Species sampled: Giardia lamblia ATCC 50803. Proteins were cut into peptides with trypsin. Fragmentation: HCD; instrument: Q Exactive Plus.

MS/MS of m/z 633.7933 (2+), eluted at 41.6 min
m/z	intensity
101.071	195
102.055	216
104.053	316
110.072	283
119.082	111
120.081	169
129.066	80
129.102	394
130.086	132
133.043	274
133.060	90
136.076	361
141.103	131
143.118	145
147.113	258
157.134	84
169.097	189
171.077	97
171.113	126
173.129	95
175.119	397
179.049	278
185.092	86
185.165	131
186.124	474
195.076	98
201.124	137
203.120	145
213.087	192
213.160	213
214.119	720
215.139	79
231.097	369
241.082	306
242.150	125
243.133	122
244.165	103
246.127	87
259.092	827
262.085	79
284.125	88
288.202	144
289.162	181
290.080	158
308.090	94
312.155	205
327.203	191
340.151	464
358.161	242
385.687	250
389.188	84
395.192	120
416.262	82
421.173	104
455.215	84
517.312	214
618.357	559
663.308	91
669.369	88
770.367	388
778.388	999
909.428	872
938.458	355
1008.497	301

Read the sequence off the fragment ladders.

The uncharged mass of the precursor at m/z 633.7933 (2+) is 1265.572 Da.

y series | from C-terminus | start H2O + H+ (19.018):
y1 175.119: +156.101 = R
y2 288.202: +113.083 = L/I
y3 416.262: +128.060 = Q
y4 517.312: +101.050 = T
y5 618.357: +101.045 = T
y6 778.388: +160.031 = C(+57.02)
y7 909.428: +131.040 = M
y8 1008.497: +99.069 = V
Delta (MH+ - last y): 258.08 = tentatively E + E

b-ion series, N-terminus onward, starting at 1.007 (a proton):
b2 259.092: +258.085 = tentatively E + E
b3 358.161: +99.069 = V

Putting the steps together: <gap 258.085>VMC[Carbamidomethyl]TTQLR. This is not a full sequence. Mass does not tell L from I, so L stands for either.

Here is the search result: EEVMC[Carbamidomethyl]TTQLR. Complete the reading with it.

Gap 258.085 -> EE (258.085)
Peptide mass: 1265.574 Da (calculated).

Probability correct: 0.99
Labelled peaks: 778.388 [y6], 909.428 [y7], 259.092 [b2], 618.357 [y5], 340.151 [b3-H2O], 175.119 [y1], 231.097 [a2], 104.053 [imm. M], 241.082 [b2-H2O], 1008.497 [y8], 133.043 [imm. C(cam)], 358.161 [b3], 102.055 [a1], 517.312 [y4], 101.071 [imm. Q], 288.202 [y2], 242.150 [int(QL)], 455.215 [y7^2], 416.262 [y3], 262.085 [int(C[Carbamidomethyl]T)]